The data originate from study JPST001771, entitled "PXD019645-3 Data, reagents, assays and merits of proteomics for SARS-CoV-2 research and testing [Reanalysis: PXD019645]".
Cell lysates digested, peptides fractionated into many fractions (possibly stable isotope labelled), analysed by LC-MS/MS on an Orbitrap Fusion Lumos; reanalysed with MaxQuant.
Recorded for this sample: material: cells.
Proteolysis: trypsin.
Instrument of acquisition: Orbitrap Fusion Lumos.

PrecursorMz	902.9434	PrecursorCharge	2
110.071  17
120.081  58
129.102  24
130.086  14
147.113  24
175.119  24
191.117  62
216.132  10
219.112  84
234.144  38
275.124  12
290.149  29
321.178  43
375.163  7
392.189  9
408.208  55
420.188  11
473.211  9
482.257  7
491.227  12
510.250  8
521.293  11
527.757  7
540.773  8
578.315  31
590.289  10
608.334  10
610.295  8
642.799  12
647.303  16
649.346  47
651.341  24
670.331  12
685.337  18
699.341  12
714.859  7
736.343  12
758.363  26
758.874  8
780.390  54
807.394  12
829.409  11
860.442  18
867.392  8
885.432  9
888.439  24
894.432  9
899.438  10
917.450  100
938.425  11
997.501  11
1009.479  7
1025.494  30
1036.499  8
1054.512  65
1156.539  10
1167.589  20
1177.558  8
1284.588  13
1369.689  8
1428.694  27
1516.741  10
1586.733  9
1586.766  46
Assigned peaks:
147.11 → y1
234.14 → y2
321.18 → y3
408.21 → y4
521.29 → y5
578.32 → y6
649.35 → y7
780.39 → y8
917.45 → y9
1054.51 → y10
527.76 → y10 2+
1167.59 → y11
1428.69 → y14
714.86 → y14 2+
758.36 → y15 2+
1586.77 → y16
829.41 → y17 2+
219.11 → b2
290.15 → b3
491.23 → b6
888.44 → b9
1025.49 → b10
1156.54 → b11
1284.59 → b13
642.80 → b13 2+
699.34 → b14 2+
129.10 → y1-H2O
130.09 → y1-NH3
216.13 → y2-H2O
899.44 → y9-H2O
1036.50 → y10-H2O
473.21 → b6-H2O
191.12 → a2
860.44 → a9
997.50 → a10
894.43 → precursor-NH3 2+
275.12 → int. HH
110.07 → imm. H
120.08 → imm. F
Potential peptides:
1) FAASGGFLHHMAGLSSSK	0.99
Precursor mass error: -0.2 ppm